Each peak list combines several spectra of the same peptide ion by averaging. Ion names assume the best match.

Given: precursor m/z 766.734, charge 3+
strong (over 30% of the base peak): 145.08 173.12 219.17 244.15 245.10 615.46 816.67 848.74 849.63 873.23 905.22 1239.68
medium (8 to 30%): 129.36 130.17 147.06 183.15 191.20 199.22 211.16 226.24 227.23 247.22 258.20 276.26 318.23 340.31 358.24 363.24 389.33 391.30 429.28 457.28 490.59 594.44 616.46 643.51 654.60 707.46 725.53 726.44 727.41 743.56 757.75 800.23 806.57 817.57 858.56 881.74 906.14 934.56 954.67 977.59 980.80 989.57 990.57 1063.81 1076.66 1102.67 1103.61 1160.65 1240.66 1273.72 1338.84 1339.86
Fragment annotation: 147.06 y1+ +K; 276.26 y2+ +E; 389.33 y3+ +L; 615.46 y5+ +PE; 743.56 y6+ +Q; 858.56 y7+ +D; 989.57 y8+ +M; 1102.67 y9+ +I; 1239.68 y10+ +H; 1338.84 y11+ +V; 800.23 y13++ +M(ox)I; 848.74 y14++ +P; 905.22 y15++ +L; 954.67 y16++ +V; 1063.81 y18++ +AF; 173.12 b2+ +TA; 244.15 b3+ +A; 391.30 b4+ +F; 1076.66 b19++; 258.20 y2-H2O+; 226.24 b3-H2O+; 145.08 a2+; 726.44 y12++ or y6-NH3+; 616.46 y5+ M+1; 990.57 y8+ M+1; 1103.61 y9+ M+1; 1240.66 y10+ M+1; 1339.86 y11+ M+1
Likeliest peptide: TAAFVLPM(ox)IVHIMDQPELEK, probability 99%
Elemental formula: C104H168N24O30S2
Backbone bonds with an ion: 16 of 19

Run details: The sample is from Zea mays. Fragmentation method: HCD. Fragments were measured at unit resolution, so match them within 0.5 m/z.